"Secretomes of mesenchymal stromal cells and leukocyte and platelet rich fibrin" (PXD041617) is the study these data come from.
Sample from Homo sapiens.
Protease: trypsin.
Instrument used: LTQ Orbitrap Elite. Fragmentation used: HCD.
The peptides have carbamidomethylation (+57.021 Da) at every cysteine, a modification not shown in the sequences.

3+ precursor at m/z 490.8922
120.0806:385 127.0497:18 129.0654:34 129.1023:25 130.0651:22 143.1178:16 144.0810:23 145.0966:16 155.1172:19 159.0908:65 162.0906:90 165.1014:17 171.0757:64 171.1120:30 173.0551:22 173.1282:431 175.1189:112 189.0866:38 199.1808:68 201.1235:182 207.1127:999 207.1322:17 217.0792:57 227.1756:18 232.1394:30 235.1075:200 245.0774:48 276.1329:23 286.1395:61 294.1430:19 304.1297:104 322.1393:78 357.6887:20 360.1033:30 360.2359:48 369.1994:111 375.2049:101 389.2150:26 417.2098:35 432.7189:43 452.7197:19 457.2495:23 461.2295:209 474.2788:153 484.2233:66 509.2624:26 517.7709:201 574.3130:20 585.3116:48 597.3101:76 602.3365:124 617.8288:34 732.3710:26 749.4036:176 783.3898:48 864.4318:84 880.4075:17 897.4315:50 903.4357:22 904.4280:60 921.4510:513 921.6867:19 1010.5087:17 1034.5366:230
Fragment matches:
mz,ion
175.1189,y1
232.1394,y2
369.1994,y3
484.2233,y4
597.3101,y5
783.3898,y6
897.4315,y7
1010.5087,y8
217.0792,b2
880.4075,y7-NH3
189.0866,a2
159.0908,imm. W
Sequence: TDDELNWLDHGR
Confidence: probable, 90%
PTMs: none; Molecular formula: C62H91N19O23; Calculated monoisotopic mass: 1469.6535 Da; Precursor error: +0.8 ppm; Share of listed intensity explained: 11%; Bonds covered: 9 of 11; Protein match: Talin-1 (TLN1, Q9Y490); Organism: Homo sapiens; Measured neutral mass: 1469.655 Da; Peptide ends: one end was not made by the enzyme